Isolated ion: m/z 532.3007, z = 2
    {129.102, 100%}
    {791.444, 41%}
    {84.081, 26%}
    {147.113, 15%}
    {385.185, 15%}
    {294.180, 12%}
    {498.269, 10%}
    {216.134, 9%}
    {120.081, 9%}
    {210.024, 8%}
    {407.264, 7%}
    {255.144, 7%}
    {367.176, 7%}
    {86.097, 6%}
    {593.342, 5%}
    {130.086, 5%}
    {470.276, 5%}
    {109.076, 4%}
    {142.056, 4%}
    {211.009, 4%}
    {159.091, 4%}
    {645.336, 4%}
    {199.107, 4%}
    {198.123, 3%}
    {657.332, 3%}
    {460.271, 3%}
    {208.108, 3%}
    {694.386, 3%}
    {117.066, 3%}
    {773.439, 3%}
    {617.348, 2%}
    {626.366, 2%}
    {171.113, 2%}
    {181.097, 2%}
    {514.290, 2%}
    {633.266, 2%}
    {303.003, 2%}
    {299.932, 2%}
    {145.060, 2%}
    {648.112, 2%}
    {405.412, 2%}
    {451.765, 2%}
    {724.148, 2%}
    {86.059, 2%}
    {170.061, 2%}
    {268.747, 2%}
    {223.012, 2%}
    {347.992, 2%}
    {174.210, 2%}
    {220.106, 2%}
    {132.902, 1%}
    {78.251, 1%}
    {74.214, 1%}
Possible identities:
1. GSKPTWLFK (prob. 99%)
Modified residues: none
Precursor error: +0.6 ppm
Backbone bonds with an ion: 7 of 8
Precursor neutral mass: 1062.587 Da
Annotation: 147.11 y1, 294.18 y2, 407.26 y3, 593.34 y4, 694.39 y5, 791.44 y6, 460.27 y7(2+), 145.06 b2, 657.33 b6, 129.10 y1-H2O, 130.09 y1-NH3, 773.44 y6-H2O, 255.14 b3-H2O, 117.07 a2, 367.18 internal PTW-H2O, 385.19 internal PTW, 498.27 internal PTWL, 645.34 internal PTWLF, 84.08 imm K-NH3, 86.10 imm L/I, 120.08 imm F, 159.09 imm W

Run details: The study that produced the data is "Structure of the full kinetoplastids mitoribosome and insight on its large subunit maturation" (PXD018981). Species listed for the study: Leishmania tarentolae and Trypanosoma cruzi cruzi. Protein cleavage by trypsin. Instrument for these spectra: Q Exactive.